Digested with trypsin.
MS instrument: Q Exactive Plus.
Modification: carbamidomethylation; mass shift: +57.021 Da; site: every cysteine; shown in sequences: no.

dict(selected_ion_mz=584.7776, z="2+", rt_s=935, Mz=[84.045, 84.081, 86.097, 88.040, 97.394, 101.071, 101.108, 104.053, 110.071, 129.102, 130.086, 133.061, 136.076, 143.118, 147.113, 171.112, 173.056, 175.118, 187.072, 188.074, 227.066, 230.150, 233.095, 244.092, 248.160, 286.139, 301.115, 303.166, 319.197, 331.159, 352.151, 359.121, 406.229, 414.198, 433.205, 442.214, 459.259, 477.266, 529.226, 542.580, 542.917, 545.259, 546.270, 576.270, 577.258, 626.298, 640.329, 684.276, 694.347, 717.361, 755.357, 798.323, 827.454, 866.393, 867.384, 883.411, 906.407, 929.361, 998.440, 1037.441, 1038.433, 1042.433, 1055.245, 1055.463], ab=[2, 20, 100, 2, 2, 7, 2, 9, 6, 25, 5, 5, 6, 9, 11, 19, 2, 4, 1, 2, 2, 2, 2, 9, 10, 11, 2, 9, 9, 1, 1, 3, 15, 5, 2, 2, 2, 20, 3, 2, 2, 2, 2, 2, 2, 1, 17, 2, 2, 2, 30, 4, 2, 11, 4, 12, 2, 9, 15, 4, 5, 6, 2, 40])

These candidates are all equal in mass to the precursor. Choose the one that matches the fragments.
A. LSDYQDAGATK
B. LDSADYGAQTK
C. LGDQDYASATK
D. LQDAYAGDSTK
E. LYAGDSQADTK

C

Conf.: 0.99
Assignments:
mz,ion
147.11,y1
248.16,y2
319.20,y3
406.23,y4
477.27,y5
640.33,y6
755.36,y7
883.41,y8
442.21,y8++
998.44,y9
1055.46,y10
171.11,b2
286.14,b3
414.20,b4
529.23,b5
129.10,y1-H2O
130.09,y1-NH3
230.15,y2-H2O
459.26,y5-H2O
866.39,y8-NH3
433.21,y8-H2O++
1038.43,y10-NH3
143.12,a2
173.06,int(GD)
244.09,int(DQ)
301.12,int(GDQ)
331.16,int(ASAT)
359.12,int(DQD)
84.05,Q-NH3 immonium
84.08,K-NH3 immonium
86.10,L/I immonium
88.04,D immonium
101.07,Q immonium
101.11,K immonium
136.08,Y immonium